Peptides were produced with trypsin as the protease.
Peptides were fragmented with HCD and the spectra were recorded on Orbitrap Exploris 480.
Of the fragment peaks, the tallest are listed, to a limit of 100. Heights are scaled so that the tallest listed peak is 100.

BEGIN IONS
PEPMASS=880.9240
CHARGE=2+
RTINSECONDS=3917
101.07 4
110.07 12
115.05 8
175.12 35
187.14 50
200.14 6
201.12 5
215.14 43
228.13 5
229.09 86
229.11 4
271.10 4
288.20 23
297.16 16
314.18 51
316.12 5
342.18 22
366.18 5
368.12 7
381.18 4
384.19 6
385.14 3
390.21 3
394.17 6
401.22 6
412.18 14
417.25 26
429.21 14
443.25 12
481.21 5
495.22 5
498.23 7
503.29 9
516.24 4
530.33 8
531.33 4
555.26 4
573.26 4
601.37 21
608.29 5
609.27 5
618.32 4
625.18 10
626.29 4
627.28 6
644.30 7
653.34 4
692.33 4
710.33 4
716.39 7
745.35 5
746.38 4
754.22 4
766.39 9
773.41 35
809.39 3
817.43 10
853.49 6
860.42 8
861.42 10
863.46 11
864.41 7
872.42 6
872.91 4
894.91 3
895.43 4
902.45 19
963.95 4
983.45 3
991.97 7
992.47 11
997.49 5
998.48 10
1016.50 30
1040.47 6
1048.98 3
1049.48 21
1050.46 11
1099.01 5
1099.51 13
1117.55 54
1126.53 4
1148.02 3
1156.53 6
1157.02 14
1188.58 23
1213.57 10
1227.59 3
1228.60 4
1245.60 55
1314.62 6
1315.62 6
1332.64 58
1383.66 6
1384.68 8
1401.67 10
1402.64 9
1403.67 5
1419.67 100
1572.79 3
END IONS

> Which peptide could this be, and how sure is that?
GGNISSGATNEGDAIEIR
P(correct): 99%

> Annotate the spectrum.
y14 at 1419.67, b3 at 229.09, y13 at 1332.64, y12 at 1245.60, y10 at 1117.55, a4 at 314.18, y7 at 773.41, y1 at 175.12, y9 at 1016.50, y3 at 417.25, y2 at 288.20, y11 at 1188.58, b4 at 342.18, y5 at 601.37, y8 at 902.45, b5 at 429.21, b5-NH3 at 412.18, y9-H2O at 998.48, y14-H2O at 1401.67, y14-NH3 at 1402.64, y4 at 530.33, b2 at 115.05, b8 at 644.30, b6-H2O at 498.23, y6 at 716.39, internal NI-CO at 200.14, y13-NH3 at 1315.62, y13-H2O at 1314.62, a5 at 401.22, internal NI at 228.13, b9 at 745.35, internal IS at 201.12, b8-H2O at 626.29, b7 at 573.26, b6 at 516.24, y12-H2O 13C at 1228.60, y12-H2O at 1227.59

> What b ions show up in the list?
b2, b3, b4, b5, b6, b7, b8 and b9.

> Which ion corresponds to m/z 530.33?
Ion: y4. m/z: 530.33. Corresponds to the last 4 residues (IEIR), charge 1+.